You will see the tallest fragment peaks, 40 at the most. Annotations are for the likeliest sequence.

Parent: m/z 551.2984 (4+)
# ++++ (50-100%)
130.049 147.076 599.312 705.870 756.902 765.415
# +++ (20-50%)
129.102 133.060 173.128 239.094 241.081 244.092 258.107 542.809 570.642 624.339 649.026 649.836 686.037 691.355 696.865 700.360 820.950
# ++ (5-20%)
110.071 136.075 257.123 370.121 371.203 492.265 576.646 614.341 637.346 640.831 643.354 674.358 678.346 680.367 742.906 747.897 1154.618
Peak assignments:
* 756.902 = b13++
* 147.076 = y1
* 599.312 = b10++
* 130.049 = y1-NH3
* 700.360 = b12++
* 649.836 = b11++
* 691.355 = b12-H2O++
* 820.950 = b14++
* 258.107 = y2-NH3
* 686.037 = b18+++
* 576.646 = b15+++
* 643.354 = b17+++
* 640.831 = b11-H2O++
* 257.123 = y2-H2O
* 747.897 = b13-H2O++
* 614.341 = b16+++
* 492.265 = b8++
* 371.203 = b6++
Plausible peptides:
#1 VVRDRDLEVDTTLKSLSQQ | 99%
Modified residues: none
Chemical formula: C92H160N28O34
Intensity explained: 50%
Protein match: Collagen alpha-1(I) chain (COL1A1, P02452)
Residues: 1223-1241
Neutral mass: 2201.164 Da
Stretches of unproven order: V1-D6, L7-E8, V9-D10

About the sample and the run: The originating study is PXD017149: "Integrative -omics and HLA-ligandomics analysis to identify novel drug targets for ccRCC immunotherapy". Source organism: Homo sapiens. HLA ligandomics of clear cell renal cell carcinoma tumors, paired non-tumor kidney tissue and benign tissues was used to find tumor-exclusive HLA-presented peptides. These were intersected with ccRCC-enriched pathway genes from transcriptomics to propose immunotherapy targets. No digest: the peptides were measured without adding a protease. The fragmentation method was HCD, and the measurements were made on LTQ Orbitrap.